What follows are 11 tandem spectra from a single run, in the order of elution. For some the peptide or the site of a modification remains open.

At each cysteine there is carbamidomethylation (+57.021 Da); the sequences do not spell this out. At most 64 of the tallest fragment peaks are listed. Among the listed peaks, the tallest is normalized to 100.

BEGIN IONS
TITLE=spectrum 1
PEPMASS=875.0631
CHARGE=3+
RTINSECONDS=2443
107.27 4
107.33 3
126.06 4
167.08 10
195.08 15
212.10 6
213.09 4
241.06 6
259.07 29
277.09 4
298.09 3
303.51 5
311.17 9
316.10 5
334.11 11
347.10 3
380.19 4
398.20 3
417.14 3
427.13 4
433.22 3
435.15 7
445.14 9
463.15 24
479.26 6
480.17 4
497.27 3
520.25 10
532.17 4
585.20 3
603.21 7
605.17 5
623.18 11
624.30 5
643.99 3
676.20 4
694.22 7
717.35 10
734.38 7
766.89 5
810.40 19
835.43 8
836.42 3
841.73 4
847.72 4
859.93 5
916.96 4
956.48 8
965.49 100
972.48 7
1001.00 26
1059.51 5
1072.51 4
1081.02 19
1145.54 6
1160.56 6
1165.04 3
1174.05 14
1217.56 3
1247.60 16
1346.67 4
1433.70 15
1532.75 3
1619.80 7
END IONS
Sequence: (+42.01)-M(+15.99)SGECAPNVSVSVSTSHTTISGGGSR
Est. probability: 90%
What each peak is:
* 433.22 = y5
* 520.25 = y6
* 734.38 = y8
* 835.43 = y9
* 972.48 = y10
* 1059.51 = y11
* 1160.56 = y12
* 1247.60 = y13
* 624.30 = y13++
* 1346.67 = y14
* 1433.70 = y15
* 717.35 = y15++
* 1532.75 = y16
* 766.89 = y16++
* 1619.80 = y17
* 810.40 = y17++
* 859.93 = y18++
* 916.96 = y19++
* 965.49 = y20++
* 1001.00 = y21++
* 1081.02 = y22++
* 1145.54 = y23++
* 1174.05 = y24++
* 1217.56 = y25++
* 277.09 = b2
* 334.11 = b3
* 463.15 = b4
* 623.18 = b5
* 694.22 = b6
* 956.48 = y20-H2O++
* 1072.51 = y22-NH3++
* 1165.04 = y24-H2O++
* 213.09 = b2-CH4SO
* 259.07 = b2-H2O
* 316.10 = b3-H2O
* 445.14 = b4-H2O
* 605.17 = b5-H2O
* 676.20 = b6-H2O
* 435.15 = a4
* 212.10 = int PN
* 311.17 = int PNV
* 347.10 = int GEC
* 398.20 = int PNVS
* 497.27 = int PNVSV

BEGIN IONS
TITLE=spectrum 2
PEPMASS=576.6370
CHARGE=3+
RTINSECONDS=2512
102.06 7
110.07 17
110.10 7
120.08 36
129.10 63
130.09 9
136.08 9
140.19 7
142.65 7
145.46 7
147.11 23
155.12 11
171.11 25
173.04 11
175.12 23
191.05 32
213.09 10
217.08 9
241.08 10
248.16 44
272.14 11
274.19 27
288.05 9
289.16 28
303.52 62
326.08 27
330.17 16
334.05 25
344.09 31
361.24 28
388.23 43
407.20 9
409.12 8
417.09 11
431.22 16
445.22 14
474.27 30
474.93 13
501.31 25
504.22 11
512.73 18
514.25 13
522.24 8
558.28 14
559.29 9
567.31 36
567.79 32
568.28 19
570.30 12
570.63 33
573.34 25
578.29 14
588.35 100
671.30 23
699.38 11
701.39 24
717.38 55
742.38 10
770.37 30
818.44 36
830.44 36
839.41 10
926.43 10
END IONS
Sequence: unassigned

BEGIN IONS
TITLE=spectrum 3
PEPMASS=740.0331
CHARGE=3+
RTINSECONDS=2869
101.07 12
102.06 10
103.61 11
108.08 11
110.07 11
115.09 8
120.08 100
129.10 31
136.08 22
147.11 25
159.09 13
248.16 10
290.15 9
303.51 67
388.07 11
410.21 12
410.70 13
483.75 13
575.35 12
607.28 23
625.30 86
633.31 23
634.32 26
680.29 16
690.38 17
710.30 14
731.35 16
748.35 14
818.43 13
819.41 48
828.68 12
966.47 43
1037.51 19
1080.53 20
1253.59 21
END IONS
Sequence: (+42.01)-RLYGSEAFATDFQDSAAAKK
Est. probability: 60%
What each peak is:
* 147.11 = y1
* 575.35 = y6
* 690.38 = y7
* 818.43 = y8
* 1080.53 = y10
* 748.35 = b6
* 819.41 = b7
* 410.21 = b7++
* 966.47 = b8
* 483.75 = b8++
* 1037.51 = b9
* 1253.59 = b11
* 129.10 = y1-H2O
* 101.07 = immonium Q
* 102.06 = immonium E
* 120.08 = immonium F
* 136.08 = immonium Y

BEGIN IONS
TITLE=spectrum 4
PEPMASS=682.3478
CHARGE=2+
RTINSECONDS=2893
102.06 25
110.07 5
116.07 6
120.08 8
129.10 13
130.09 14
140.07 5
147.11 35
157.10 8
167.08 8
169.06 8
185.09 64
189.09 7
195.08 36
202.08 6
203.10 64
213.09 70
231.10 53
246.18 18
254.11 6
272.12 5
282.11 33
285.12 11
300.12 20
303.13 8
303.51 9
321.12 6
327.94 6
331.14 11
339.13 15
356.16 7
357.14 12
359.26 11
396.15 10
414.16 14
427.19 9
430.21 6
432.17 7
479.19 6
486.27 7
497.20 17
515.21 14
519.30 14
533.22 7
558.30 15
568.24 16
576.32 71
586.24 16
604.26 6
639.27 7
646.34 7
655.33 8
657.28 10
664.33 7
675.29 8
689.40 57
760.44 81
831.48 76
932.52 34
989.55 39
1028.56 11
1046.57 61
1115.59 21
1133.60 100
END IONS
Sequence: (+42.01)-STSGGTAALGCLVK
Est. probability: 70%
What each peak is:
* 147.11 = y1
* 246.18 = y2
* 359.26 = y3
* 519.30 = y4
* 576.32 = y5
* 689.40 = y6
* 760.44 = y7
* 831.48 = y8
* 932.52 = y9
* 989.55 = y10
* 1046.57 = y11
* 1133.60 = y12
* 231.10 = b2
* 432.17 = b5
* 533.22 = b6
* 604.26 = b7
* 675.29 = b8
* 129.10 = y1-H2O
* 130.09 = y1-NH3
* 486.27 = y10-H2O++
* 1028.56 = y11-H2O
* 1115.59 = y12-H2O
* 558.30 = y12-H2O++
* 213.09 = b2-H2O
* 300.12 = b3-H2O
* 357.14 = b4-H2O
* 414.16 = b5-H2O
* 515.21 = b6-H2O
* 657.28 = b8-H2O
* 102.06 = a1
* 203.10 = a2
* 189.09 = int TS
* 202.08 = int SGG
* 303.13 = int TSGG
* 331.14 = int LGC
* 430.21 = int GCLV

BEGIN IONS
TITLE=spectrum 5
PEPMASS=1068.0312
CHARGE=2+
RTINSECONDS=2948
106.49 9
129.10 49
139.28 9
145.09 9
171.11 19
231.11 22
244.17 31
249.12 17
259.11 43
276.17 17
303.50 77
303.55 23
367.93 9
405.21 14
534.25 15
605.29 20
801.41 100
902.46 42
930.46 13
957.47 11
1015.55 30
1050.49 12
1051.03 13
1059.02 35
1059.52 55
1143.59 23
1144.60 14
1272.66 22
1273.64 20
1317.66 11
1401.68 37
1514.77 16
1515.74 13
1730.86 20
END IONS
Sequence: AYK(+42.01)SELEEQLTPVAEETR
Est. probability: 45%
Alternatives: (+42.01)-AYKSELEEQLTPVAEETR [40%]
These differ only in where the modification sits.
What each peak is under the best match:
* 276.17 = y2
* 534.25 = y4
* 605.29 = y5
* 801.41 = y7
* 902.46 = y8
* 1015.55 = y9
* 1143.59 = y10
* 1272.66 = y11
* 1401.68 = y12
* 1514.77 = y13
* 405.21 = b3
* 1730.86 = b15
* 930.46 = b16++
* 1059.02 = parent-H2O++
* 1059.52 = parent-NH3++
* 171.11 = int VA

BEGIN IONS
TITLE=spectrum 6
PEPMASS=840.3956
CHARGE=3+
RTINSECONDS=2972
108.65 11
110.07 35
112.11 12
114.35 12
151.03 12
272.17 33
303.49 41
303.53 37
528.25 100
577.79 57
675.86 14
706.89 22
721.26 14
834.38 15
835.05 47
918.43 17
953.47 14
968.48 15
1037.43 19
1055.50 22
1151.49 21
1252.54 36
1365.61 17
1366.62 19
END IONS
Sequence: (+42.01)-DQTIRFDHVITNMNNNYEPR
Est. probability: 30%
What each peak is:
* 272.17 = y2
* 1037.43 = y8
* 1151.49 = y9
* 1252.54 = y10
* 1365.61 = y11
* 918.43 = b7
* 1055.50 = b8
* 528.25 = b8++
* 577.79 = b9++
* 834.38 = parent-H2O+++
* 110.07 = immonium H
* 1366.62 = y11 iso1

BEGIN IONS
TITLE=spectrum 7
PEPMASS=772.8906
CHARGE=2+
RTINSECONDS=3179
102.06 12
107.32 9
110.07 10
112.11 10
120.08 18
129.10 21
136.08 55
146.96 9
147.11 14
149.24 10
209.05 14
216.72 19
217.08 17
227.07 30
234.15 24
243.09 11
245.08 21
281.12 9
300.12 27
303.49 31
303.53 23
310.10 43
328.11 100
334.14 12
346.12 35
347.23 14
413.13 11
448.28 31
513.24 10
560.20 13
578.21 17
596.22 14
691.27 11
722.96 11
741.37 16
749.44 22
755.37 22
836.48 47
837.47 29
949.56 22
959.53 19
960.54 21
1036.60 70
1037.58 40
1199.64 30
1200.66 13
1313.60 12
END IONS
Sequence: (+42.01)-DSTYSLSSTLTLSK
Est. probability: 85%
What each peak is:
* 147.11 = y1
* 234.15 = y2
* 347.23 = y3
* 448.28 = y4
* 749.44 = y7
* 836.48 = y8
* 949.56 = y9
* 1036.60 = y10
* 1199.64 = y11
* 245.08 = b2
* 346.12 = b3
* 596.22 = b5
* 129.10 = y1-H2O
* 227.07 = b2-H2O
* 328.11 = b3-H2O
* 578.21 = b5-H2O
* 217.08 = a2
* 136.08 = immonium Y

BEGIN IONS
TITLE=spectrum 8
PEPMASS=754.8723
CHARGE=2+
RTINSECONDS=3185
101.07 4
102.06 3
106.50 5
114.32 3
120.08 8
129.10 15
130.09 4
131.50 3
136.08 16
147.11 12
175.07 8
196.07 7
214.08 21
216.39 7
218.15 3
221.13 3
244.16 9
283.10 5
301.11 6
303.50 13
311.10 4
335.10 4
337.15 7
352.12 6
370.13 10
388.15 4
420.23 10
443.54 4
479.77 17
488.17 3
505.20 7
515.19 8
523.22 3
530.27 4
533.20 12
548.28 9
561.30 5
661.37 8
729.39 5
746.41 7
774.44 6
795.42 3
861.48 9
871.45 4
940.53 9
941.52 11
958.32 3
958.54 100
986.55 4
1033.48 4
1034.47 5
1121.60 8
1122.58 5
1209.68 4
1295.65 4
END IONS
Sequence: S(-18.01)SGSSYPSLLQCLK
Est. probability: 30%
Alternatives: SS(-18.01)GSSYPSLLQCLK [30%]; SSGS(-18.01)SYPSLLQCLK [20%]
These differ only in where the modification sits.
What each peak is under the best match:
* 147.11 = y1
* 420.23 = y3
* 548.28 = y4
* 661.37 = y5
* 774.44 = y6
* 861.48 = y7
* 958.54 = y8
* 479.77 = y8++
* 1121.60 = y9
* 561.30 = y9++
* 1295.65 = y11
* 214.08 = b3
* 301.11 = b4
* 388.15 = b5
* 129.10 = y1-H2O
* 130.09 = y1-NH3
* 940.53 = y8-H2O
* 941.52 = y8-NH3
* 196.07 = b3-H2O
* 283.10 = b4-H2O
* 370.13 = b5-H2O
* 533.20 = b6-H2O
* 175.07 = int SS
* 101.07 = immonium Q
* 136.08 = immonium Y

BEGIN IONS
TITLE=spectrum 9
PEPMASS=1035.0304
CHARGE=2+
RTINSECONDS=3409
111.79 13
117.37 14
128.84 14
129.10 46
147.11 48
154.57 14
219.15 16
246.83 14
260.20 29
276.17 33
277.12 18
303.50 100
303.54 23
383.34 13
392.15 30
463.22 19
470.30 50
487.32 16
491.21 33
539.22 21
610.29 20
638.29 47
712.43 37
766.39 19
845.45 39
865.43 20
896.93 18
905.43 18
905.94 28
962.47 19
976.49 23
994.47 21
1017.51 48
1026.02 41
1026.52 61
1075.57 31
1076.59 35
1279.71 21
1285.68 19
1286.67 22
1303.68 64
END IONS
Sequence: VFDEFKPLVEEPQNLIK plus an aluminium ion in place of three protons (+23.958 Da), site not determined
Est. probability: 90%
What each peak is:
* 147.11 = y1
* 260.20 = y2
* 487.32 = y4
* 712.43 = y6
* 865.43 = y7
* 994.47 = y8
* 1303.68 = y11
* 491.21 = b4
* 638.29 = b5
* 766.39 = b6
* 1075.57 = b9
* 905.43 = b15++
* 129.10 = y1-H2O
* 470.30 = y4-NH3
* 1285.68 = y11-H2O
* 1286.67 = y11-NH3
* 845.45 = y14-H2O++
* 976.49 = y16-H2O++
* 896.93 = b15-NH3++
* 219.15 = a2
* 463.22 = a4
* 610.29 = a5
* 1026.02 = parent-H2O++
* 1026.52 = parent-NH3++
* 276.17 = int FK
* 277.12 = int EF
* 392.15 = int FDE
* 905.94 = b15++ iso1
* 1076.59 = b9 iso1

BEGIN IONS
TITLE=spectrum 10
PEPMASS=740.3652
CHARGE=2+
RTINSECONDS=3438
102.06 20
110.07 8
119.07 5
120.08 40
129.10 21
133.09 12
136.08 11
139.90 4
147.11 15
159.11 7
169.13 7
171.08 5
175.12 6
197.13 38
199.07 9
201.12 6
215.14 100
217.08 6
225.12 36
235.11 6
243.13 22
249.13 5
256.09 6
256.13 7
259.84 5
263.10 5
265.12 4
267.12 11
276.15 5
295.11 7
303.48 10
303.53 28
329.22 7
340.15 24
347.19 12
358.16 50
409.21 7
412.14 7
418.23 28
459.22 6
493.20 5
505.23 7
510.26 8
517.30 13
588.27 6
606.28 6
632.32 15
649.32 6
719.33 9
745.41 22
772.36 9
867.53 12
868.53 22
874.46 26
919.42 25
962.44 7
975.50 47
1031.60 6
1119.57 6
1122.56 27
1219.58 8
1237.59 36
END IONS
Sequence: (+42.01)-SLDFTELDVAAEK
Est. probability: 80%
What each peak is:
* 147.11 = y1
* 276.15 = y2
* 347.19 = y3
* 418.23 = y4
* 517.30 = y5
* 632.32 = y6
* 745.41 = y7
* 874.46 = y8
* 975.50 = y9
* 1122.56 = y10
* 1237.59 = y11
* 243.13 = b2
* 358.16 = b3
* 505.23 = b4
* 606.28 = b5
* 129.10 = y1-H2O
* 1219.58 = y11-H2O
* 225.12 = b2-H2O
* 340.15 = b3-H2O
* 588.27 = b5-H2O
* 102.06 = a1
* 215.14 = a2
* 235.11 = int DF-CO
* 263.10 = int DF
* 120.08 = immonium F

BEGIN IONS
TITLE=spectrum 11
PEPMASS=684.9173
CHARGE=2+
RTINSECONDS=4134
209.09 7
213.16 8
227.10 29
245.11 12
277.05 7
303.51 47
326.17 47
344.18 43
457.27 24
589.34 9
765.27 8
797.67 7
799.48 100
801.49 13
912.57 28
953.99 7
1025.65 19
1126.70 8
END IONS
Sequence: (+42.01)-TTVILPLAPFVR
Est. probability: 40%
What each peak is:
* 589.34 = y5
* 799.48 = y7
* 912.57 = y8
* 1025.65 = y9
* 245.11 = b2
* 344.18 = b3
* 457.27 = b4
* 227.10 = b2-H2O
* 326.17 = b3-H2O
* 213.16 = int VI

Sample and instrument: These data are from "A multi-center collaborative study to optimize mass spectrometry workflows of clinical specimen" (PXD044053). This sample is of Homo sapiens origin. Digest: trypsin. Fragmentation mode: HCD.